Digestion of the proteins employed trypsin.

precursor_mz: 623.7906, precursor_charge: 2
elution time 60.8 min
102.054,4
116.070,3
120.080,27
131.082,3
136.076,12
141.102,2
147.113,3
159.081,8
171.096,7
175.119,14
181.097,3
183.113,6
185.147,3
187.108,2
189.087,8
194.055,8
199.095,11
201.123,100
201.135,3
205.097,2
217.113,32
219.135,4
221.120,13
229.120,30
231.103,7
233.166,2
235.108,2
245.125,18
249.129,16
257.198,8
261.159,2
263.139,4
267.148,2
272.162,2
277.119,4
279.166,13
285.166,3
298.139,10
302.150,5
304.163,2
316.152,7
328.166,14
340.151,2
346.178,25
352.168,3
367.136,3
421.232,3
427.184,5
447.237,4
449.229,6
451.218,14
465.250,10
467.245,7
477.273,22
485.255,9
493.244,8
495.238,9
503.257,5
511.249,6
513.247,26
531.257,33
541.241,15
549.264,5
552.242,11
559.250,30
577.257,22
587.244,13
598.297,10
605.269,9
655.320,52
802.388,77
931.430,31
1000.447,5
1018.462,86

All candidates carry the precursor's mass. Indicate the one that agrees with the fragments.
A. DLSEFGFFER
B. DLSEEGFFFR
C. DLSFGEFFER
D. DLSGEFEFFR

A, peptide DLSEFGFFER. Matching the b and y ions to the spectrum gives 10 for A, 6 for B, 7 for C and 6 for D.

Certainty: 0.99
What each peak is: imm E (102.054), imm F (120.080), y1 (175.119), a2 (201.123), internal-FG (205.097), b2 (229.120), internal-EF (277.119), b3-H2O (298.139), y2 (304.163), b3 (316.152), y5(2+) (328.166), internal-FGF (352.168), b4-H2O (427.184), y4 (598.297), y5 (655.320), y6 (802.388), y7 (931.430), y8-H2O (1000.447), y8 (1018.462)